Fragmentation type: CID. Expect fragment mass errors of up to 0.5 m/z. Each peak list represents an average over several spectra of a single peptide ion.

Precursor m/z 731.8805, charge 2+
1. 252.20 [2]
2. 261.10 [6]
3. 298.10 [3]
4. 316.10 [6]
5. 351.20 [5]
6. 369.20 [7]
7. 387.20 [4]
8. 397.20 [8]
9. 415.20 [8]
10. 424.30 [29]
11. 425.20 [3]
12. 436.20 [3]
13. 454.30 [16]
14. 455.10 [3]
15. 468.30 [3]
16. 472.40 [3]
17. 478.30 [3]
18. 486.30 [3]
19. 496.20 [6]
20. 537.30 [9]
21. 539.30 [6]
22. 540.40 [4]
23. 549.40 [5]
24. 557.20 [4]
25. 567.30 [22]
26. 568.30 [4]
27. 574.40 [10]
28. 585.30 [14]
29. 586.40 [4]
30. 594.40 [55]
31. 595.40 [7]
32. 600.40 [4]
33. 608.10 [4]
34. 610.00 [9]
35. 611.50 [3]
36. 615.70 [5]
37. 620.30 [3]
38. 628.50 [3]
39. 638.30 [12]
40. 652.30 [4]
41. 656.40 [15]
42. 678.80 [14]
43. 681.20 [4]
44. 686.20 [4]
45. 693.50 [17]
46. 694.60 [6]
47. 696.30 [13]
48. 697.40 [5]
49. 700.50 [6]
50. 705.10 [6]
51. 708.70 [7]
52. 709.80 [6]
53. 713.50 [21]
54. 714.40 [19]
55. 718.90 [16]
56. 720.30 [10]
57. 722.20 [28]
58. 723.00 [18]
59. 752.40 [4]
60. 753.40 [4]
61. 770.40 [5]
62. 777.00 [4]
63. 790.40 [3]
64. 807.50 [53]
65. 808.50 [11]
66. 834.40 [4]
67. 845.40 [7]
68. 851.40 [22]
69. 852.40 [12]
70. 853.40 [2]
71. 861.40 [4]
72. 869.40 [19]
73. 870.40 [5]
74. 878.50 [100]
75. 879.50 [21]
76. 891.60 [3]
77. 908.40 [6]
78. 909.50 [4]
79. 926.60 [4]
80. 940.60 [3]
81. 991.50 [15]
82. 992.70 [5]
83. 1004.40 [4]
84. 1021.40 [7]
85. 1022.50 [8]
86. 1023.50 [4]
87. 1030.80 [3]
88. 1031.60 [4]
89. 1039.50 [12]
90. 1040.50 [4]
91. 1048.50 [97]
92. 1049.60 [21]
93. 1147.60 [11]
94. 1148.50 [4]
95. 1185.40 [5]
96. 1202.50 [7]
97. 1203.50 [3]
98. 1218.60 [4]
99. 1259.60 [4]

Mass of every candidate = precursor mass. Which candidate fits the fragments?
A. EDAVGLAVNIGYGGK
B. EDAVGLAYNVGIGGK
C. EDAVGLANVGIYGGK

Option C.

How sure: firm, 99%
Matched peaks: 261.10 = y3; 298.10 = b3-H2O; 316.10 = b3; 387.20 = a4; 397.20 = b4-H2O; 415.20 = b4; 424.30 = y4; 425.20 = y4+i; 454.30 = b5-H2O; 455.10 = b5-H2O+i; 537.30 = y5; 567.30 = b6-H2O; 568.30 = b6-H2O+i; 574.40 = y12(2+); 585.30 = b6; 586.40 = b6+i; 594.40 = y6; 595.40 = y6+i; 610.00 = y13(2+); 638.30 = b7-H2O; 656.40 = b7; 693.50 = y7; 694.60 = y7+i; 752.40 = b8-H2O; 753.40 = b8-NH3; 770.40 = b8; 790.40 = y8-NH3; 807.50 = y8; 808.50 = y8+i; 851.40 = b9-H2O; 869.40 = b9; 870.40 = b9+i; 878.50 = y9; 879.50 = y9+i; 908.40 = b10-H2O; 926.60 = b10; 991.50 = y10; 1022.50 = b11-NH3; 1023.50 = b11-NH3+i; 1031.60 = y11-NH3; 1039.50 = b11; 1040.50 = b11+i; 1048.50 = y11; 1049.60 = y11+i; 1147.60 = y12; 1148.50 = y12+i; 1202.50 = b12; 1203.50 = b12+i; 1259.60 = b13